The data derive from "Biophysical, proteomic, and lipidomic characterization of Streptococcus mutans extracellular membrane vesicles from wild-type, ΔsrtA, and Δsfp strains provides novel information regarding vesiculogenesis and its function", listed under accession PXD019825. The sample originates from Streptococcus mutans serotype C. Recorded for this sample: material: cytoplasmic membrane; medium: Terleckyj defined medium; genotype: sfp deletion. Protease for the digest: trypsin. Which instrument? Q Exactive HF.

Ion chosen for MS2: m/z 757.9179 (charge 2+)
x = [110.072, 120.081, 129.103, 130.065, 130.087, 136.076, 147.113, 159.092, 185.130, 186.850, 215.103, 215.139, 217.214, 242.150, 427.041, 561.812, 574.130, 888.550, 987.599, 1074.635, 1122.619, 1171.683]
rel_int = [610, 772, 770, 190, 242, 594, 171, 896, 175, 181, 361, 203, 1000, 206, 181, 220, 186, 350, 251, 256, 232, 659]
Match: VDEPSVAETITILK
Estimated probability: 90%
Calculated monoisotopic mass: 1513.8239 Da; Precursor error: -1.8 ppm; Explained intensity: 35%; Backbone bonds with an ion: 6 of 13; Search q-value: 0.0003; Species: Streptococcus mutans; Order not fixed by the main ion series: V1-D2, A7-L13
Identified fragments: y1-H2O 129.103 | y1-NH3 130.087 | y1 147.113 | b2 215.103 | y8 888.550 | y9 987.599 | y10 1074.635 | y11 1171.683